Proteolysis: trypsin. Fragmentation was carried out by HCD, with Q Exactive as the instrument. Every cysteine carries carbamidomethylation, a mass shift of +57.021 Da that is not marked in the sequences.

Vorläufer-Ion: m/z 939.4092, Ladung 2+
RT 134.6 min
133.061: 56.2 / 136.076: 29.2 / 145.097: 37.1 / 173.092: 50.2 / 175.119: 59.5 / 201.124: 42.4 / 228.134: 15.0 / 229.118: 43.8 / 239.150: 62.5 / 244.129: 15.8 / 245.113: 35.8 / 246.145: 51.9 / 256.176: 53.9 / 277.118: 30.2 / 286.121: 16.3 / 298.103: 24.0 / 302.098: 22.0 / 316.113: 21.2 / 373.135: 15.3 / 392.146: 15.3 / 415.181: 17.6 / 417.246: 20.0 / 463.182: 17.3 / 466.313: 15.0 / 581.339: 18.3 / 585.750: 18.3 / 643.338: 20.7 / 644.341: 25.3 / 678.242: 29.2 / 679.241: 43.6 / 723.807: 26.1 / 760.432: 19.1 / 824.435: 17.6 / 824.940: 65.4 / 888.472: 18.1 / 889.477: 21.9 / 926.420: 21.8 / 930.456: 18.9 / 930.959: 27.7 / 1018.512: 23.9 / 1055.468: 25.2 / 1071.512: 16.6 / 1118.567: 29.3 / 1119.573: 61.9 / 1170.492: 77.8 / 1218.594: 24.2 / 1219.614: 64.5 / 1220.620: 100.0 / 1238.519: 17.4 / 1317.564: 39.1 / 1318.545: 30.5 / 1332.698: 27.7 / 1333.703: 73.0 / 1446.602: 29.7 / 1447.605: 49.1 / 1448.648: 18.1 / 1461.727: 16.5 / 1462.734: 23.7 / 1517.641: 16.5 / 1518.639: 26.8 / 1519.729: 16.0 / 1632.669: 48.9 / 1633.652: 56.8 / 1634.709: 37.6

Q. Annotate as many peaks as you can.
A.
* 133.06 = y1
* 246.15 = y2
* 256.18 = b2
* 466.31 = b4
* 581.34 = b5
* 926.42 = b8
* 1055.47 = b9
* 1170.49 = b10
* 585.75 = b10++
* 1317.56 = b11
* 1446.60 = b12
* 723.81 = b12++
* 1517.64 = b13
* 1632.67 = b14
* 228.13 = y2-H2O
* 229.12 = y2-NH3
* 415.18 = y4-NH3
* 239.15 = b2-NH3
* 298.10 = internal EAD-H2O
* 316.11 = internal EAD
* 392.15 = internal EDF
* 463.18 = internal DFEA
* 1447.61 = b12 13C
* 1518.64 = b13 13C

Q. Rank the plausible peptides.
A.
- VRPIDDDDEDFEADLN [99%]

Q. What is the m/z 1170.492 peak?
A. For m/z 1170.492, the assignment is b10: the first 10 residues (VRPIDDDDED), charge 1+.

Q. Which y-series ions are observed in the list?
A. y1 and y2.

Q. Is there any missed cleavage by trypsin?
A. No, none.

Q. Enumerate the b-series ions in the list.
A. b2, b4, b5, b8, b9, b10, b11, b12, b13 and b14.